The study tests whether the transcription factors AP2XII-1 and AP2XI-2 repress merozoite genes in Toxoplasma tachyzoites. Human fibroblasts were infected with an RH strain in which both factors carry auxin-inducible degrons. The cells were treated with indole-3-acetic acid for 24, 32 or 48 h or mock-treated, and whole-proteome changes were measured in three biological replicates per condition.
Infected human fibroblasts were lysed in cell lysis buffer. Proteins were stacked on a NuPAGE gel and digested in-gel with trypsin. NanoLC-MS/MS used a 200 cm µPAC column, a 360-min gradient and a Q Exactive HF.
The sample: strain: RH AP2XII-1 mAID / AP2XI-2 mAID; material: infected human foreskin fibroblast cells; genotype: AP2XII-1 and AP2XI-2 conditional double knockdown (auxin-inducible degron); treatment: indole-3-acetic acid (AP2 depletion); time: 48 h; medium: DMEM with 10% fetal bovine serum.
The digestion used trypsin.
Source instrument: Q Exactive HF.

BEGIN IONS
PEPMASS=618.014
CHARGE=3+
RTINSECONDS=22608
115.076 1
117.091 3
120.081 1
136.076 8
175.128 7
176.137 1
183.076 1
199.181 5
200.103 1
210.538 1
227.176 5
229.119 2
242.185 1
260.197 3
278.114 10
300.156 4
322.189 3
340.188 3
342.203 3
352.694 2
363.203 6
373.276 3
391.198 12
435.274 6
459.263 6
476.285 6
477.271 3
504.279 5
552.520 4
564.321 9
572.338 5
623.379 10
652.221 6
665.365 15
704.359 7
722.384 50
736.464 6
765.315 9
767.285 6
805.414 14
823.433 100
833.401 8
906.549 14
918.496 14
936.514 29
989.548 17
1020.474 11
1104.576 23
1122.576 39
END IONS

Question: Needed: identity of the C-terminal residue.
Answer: Arginine, written R.

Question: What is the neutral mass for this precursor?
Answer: By the relation M = (m/z − 1.00728) × 3, M is 1851.020 Da.

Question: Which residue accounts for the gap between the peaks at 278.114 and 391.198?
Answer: The gap is 113.084, which matches leucine or isoleucine (L/I), residue mass 113.084.

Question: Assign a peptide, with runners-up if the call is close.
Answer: GGYLILLDALTGTELFR
Conf.: 99%

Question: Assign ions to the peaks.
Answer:
Imm-F 120.081
Imm-Y 136.076
LI-CO internal 199.181
LI internal 227.176
LD internal 229.119
b3 278.114
LDA internal 300.156
y2 322.189
LLD internal 342.203
y6-H2O 2+ 352.694
a4 363.203
b4 391.198
y3 435.274
a5 476.285
b5 504.279
y4 564.321
y5 665.365
y6-H2O 704.359
y6 722.384
y7-H2O 805.414
y7 823.433
y8-H2O 918.496
y8 936.514
y9-H2O 989.548
y10-H2O 1104.576
y10 1122.576

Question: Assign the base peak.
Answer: The signal at m/z 823.433 corresponds to y7, namely the last 7 residues (TGTELFR), charge 1+.

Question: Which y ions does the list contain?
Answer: y2, y3, y4, y5, y6, y7, y8 and y10.

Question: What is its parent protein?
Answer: Clathrin heavy chain (BN1205_084360, B9PTE8, Toxoplasma gondii), residues 305 to 321.

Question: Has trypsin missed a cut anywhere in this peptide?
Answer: No site was missed.